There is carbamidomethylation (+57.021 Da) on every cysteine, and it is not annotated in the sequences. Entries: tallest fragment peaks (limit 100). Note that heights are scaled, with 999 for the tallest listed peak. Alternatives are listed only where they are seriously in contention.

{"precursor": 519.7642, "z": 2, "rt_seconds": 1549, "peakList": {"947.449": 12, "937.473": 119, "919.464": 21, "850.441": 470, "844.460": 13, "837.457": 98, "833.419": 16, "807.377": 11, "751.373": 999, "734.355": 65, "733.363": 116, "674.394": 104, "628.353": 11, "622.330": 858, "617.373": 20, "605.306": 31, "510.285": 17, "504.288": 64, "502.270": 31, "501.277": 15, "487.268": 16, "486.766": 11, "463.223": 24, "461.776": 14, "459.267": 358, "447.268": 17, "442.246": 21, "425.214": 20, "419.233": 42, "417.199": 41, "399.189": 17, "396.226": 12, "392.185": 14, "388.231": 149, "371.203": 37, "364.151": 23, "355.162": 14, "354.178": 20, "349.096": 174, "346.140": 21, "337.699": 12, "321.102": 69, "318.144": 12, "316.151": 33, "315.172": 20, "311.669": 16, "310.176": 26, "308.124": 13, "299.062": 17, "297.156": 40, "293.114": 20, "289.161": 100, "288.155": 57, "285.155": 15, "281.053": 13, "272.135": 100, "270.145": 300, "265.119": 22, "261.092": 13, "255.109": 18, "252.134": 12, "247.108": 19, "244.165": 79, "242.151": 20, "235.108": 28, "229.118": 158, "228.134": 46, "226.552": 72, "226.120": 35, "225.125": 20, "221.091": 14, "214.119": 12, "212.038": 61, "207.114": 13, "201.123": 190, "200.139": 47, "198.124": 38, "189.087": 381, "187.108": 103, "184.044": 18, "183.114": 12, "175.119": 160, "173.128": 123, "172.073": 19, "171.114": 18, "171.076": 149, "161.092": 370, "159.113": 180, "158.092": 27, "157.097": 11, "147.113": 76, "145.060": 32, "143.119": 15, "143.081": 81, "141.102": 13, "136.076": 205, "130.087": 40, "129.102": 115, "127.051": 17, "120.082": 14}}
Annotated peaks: 136.076: immonium Y; 143.119: AV-CO internal; 158.092: y1-NH3; 159.113: SV-CO internal; 161.092: a2; 171.076: b2-H2O; 171.114: AV internal; 175.119: y1; 187.108: SV internal; 189.087: b2; 201.123: VE-CO internal; 207.114: YA-CO internal; 214.119: VN internal; 229.118: VE internal; 235.108: YA internal; 265.119: EY-CO internal; 270.145: b3-H2O; 272.135: y2-NH3; 285.155: AVN internal; 288.155: b3; 289.161: y2; 293.114: EY internal; 311.669: y5++; 316.151: SVE internal; 346.140: EYA-H2O internal; 364.151: EYA internal; 371.203: y3-NH3; 388.231: y3; 392.185: VEY internal; 399.189: b4-H2O; 417.199: b4; 459.267: y4; 605.306: y5-NH3; 622.330: y5; 733.363: y6-H2O; 751.373: y6; 833.419: y7-NH3; 850.441: y7; 919.464: y8-H2O; 937.473: y8
First choice: TSVEYAVNR
How sure: 99%
Calculated mass: 1037.5142 Da; Mass error: -0.3 ppm; Bonds covered: 8 of 8; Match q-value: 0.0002; From protein: Glycoside hydrolase (Ferpe_1204, H9UCP9); Taxon: Fervidobacterium pennivorans; Order not fixed by the main ion series: none

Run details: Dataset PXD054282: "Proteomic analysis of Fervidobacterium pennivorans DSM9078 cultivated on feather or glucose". The sample was sourced from Fervidobacterium pennivorans DSM 9078. Sample details: strain: DSM 9078; genome: CP003260. The peptides result from digestion with trypsin. Analysis was carried out on Orbitrap Exploris 480.